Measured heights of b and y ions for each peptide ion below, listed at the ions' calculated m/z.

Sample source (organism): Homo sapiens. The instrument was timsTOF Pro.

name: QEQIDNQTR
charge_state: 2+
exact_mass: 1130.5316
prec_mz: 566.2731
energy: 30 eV
<258.108, 34> [b2],<386.167, 68> [b3],<404.225, 67> [y3],<518.268, 11> [y4],<633.295, 100> [y5],
<746.379, 78> [y6],<874.438, 51> [y7],<1003.480, 8> [y8]

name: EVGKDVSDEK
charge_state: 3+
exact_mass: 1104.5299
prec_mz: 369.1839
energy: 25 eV
<229.118, 37> [b2],<276.155, 8> [y2],<358.185, 19> [b7 2+],<391.182, 31> [y3],<410.706, 66> [y7 2+],
<414.235, 43> [b4],<478.214, 75> [y4],<480.219, 27> [b9 2+],<577.283, 50> [y5],<692.310, 100> [y6],
<820.405, 31> [y7],<877.426, 15> [y8]

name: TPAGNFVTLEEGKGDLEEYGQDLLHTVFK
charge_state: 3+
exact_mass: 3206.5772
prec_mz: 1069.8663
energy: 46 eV
<270.145, 20> [b3],<294.181, 65> [y2],<327.166, 41> [b4],<393.250, 60> [y3],<441.209, 36> [b5],
<494.297, 100> [y4],<579.319, 37> [y10 2+],<588.278, 67> [b6],<631.356, 61> [y5],<660.851, 21> [y11 2+],
<672.843, 45> [b13 2+],<687.346, 63> [b7],<701.354, 21> [b14 2+],<725.372, 13> [y12 2+],<744.440, 22> [y6],
<758.868, 60> [b15 2+],<788.394, 47> [b8],<815.410, 20> [b16 2+],<846.436, 38> [y14 2+],<857.524, 7> [y7],
<879.931, 49> [b17 2+],<901.478, 20> [b9],<932.460, 24> [y16 2+],<944.452, 64> [b18 2+],<972.551, 24> [y8],
<996.507, 28> [y17 2+],<1025.018, 35> [y18 2+],<1025.984, 32> [b19 2+],<1030.520, 63> [b10],<1054.495, 41> [b20 2+],
<1089.539, 29> [y19 2+],<1100.610, 7> [y9],<1118.524, 12> [b21 2+],<1154.061, 39> [y20 2+],<1157.631, 38> [y10],
<1159.563, 14> [b11],<1176.037, 47> [b22 2+],<1210.603, 15> [y21 2+],<1216.584, 14> [b12],<1232.579, 43> [b23 2+],
<1261.126, 40> [y22 2+],<1289.121, 42> [b24 2+],<1310.661, 39> [y23 2+],<1320.695, 17> [y11],<1357.651, 32> [b25 2+],
<1384.195, 6> [y24 2+],<1441.216, 8> [y25 2+],<1449.737, 27> [y12],<1457.709, 25> [b27 2+],<1469.727, 34> [y26 2+],
<1505.246, 31> [y27 2+],<1553.772, 29> [y28 2+]